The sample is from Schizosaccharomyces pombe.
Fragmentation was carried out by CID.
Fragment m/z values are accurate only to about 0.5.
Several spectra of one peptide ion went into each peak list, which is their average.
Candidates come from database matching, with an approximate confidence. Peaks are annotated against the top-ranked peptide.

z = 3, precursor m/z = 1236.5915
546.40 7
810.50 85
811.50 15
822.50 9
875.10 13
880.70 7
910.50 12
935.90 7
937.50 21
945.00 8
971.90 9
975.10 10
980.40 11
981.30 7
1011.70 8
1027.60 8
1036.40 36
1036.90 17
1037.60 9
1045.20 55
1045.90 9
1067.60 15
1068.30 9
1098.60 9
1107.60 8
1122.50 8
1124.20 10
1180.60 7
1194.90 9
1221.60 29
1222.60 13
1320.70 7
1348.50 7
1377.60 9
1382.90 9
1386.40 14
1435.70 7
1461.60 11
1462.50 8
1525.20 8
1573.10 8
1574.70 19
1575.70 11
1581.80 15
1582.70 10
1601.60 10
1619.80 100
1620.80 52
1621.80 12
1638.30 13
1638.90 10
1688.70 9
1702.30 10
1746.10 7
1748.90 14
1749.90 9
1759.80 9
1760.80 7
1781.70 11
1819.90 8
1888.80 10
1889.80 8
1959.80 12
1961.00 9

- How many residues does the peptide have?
  Residue count: 33.

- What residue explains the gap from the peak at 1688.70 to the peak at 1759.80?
  Peak-to-peak difference 71.10; matches alanine (A), residue mass 71.04.

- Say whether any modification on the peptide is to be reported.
  No, none.

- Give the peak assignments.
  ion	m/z
y5	546.40
y7	822.50
y8	937.50
y9	1036.40
y10	1107.60
y11	1221.60
y12	1320.70
y13	1435.70
y15	1619.80
y15²⁺	810.50
y16	1748.90
y16²⁺	875.10
y17	1819.90
y17²⁺	910.50
y18²⁺	975.10
y20²⁺	1067.60
y21²⁺	1124.20
y22²⁺	1180.60
y29²⁺	1601.60
y30³⁺	1122.50
b11	1348.50
b12	1461.60
b13	1574.70
b14	1688.70
b15	1759.80
b15²⁺	880.70
b16	1888.80
b16²⁺	945.00
b17	1959.80
b17²⁺	980.40
b18²⁺	1045.20
b21²⁺	1194.90
b25²⁺	1386.40
b27²⁺	1525.20
b28²⁺	1581.80
b29²⁺	1638.30
b30²⁺	1702.30
b31²⁺	1746.10
b32²⁺	1781.70
b16-H2O²⁺	935.90
b17-NH3²⁺ or b17-H2O²⁺	971.90
b25-NH3²⁺ or b25-H2O²⁺	1377.60
y11 M+1	1222.60
b12 M+1	1462.50
b13 M+1	1575.70
y15 M+1	1620.80
y16 M+1	1749.90
b15 M+1	1760.80
b16 M+1	1889.80
b17 M+1	1961.00

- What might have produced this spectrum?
  #1 DVEYPEHIDSYLLNAEAEPSDVNAVDYIIQSAK (99%)

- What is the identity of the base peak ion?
  The ion y15 gives the peak at m/z 1619.80; it corresponds to the last 15 residues (PSDVNAVDYIIQSAK), charge 1+.

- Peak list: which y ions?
  y5, y7, y8, y9, y10, y11, y12, y13, y15, y16, y17, y18, y20, y21, y22, y29 and y30.

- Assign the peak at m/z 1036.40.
  m/z 1036.40 corresponds to y9, i.e. the last 9 residues (VDYIIQSAK), charge 1+.